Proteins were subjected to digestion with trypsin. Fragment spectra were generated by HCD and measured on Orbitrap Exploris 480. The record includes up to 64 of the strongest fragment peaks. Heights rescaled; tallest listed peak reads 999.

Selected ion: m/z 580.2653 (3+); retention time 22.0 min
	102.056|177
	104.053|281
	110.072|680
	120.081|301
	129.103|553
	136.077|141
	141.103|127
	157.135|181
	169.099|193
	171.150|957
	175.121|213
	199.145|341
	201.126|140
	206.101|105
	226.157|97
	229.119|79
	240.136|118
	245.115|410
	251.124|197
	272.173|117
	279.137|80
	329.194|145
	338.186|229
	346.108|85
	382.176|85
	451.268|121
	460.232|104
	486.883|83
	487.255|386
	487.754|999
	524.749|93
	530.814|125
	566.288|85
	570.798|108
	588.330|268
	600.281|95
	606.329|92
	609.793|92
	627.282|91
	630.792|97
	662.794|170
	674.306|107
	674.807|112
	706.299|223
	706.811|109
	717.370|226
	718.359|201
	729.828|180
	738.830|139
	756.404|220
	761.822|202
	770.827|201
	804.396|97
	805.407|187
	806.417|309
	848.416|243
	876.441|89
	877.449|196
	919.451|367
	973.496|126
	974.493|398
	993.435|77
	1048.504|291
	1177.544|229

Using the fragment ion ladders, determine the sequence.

Given a precursor m/z of 580.2653 and a charge of 3+, the neutral mass equals 1737.774 Da.

y series, C-terminal residue first, counted from water plus a proton (19.018):
y1 175.121: +156.103 = R
y2 338.186: +163.065 = Y
y3 451.268: +113.082 = L/I
y4 588.330: +137.062 = H
y5 717.370: +129.040 = E
y6 848.416: +131.046 = M
y7 919.451: +71.035 = A
y8 1048.504: +129.053 = E
y9 1177.544: +129.040 = E
Delta mass, final y ion to intact peptide (MH+): 561.24 = residues not identified by this step

Result: <gap 561.24>EEAMEHLYR, incomplete where a mass is shown. L stands for leucine or isoleucine, which have the same mass.

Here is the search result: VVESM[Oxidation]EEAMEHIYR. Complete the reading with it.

Gap 561.24 -> VVESM[Oxidation] (561.247)
The whole peptide comes to 1737.770 Da, against 1737.774 measured.

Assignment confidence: 0.99
Labelled peaks:
- a2, 171.15
- imm. H, 110.07
- y7, 919.45
- b2, 199.15
- y8, 1048.50
- imm. M, 104.05
- y4, 588.33
- y6, 848.42
- y2, 338.19
- y9, 1177.54
- y5, 717.37
- y11++, 706.30
- y1, 175.12
- y12-H2O++, 761.82
- y12++, 770.83
- imm. E, 102.06
- y10++, 662.79
- imm. Y, 136.08
- internal VE-CO, 201.13
- y12-CH4SO++, 738.83
- y3, 451.27
- y11-CH4SO++ M+1, 674.81
- y11-CH4SO++, 674.31
- y7++, 460.23
- y10-CH4SO++, 630.79
- y8++, 524.75
- internal VE, 229.12